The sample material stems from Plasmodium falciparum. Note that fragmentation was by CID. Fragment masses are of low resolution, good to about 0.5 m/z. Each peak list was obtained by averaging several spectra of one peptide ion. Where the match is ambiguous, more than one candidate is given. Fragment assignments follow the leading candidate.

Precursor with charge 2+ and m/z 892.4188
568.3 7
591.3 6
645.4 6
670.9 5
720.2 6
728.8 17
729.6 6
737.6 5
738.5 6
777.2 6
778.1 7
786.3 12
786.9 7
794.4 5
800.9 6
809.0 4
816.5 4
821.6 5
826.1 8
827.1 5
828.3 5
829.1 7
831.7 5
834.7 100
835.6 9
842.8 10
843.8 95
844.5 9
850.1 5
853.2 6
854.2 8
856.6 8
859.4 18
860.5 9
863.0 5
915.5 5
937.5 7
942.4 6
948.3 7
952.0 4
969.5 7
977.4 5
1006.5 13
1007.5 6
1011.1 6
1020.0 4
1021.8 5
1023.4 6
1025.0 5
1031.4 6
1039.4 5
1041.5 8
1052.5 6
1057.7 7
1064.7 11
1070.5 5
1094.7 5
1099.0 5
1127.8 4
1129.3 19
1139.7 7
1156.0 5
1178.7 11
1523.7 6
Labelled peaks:
y5: 591.3
b6: 645.4
y12^2+: 728.8
y6: 738.5
y13^2+: 786.3
precursor-H3PO4^2+: 843.8
b9-H3PO4: 948.3
y9-H3PO4: 1041.5
y8: 1052.5
b13: 1523.7
Candidate: IVDFGLSS[+79.9663]FFSKDNK
Probability: 60%
Alternative assignments: IVDFGLS[+79.9663]SFFSKDNK 30%; IVDFGLSSFFS[+79.9663]KDNK 10%
Protein: Calcium-dependent protein kinase 1 (CDPK1, P62344)
Position in protein: 210-224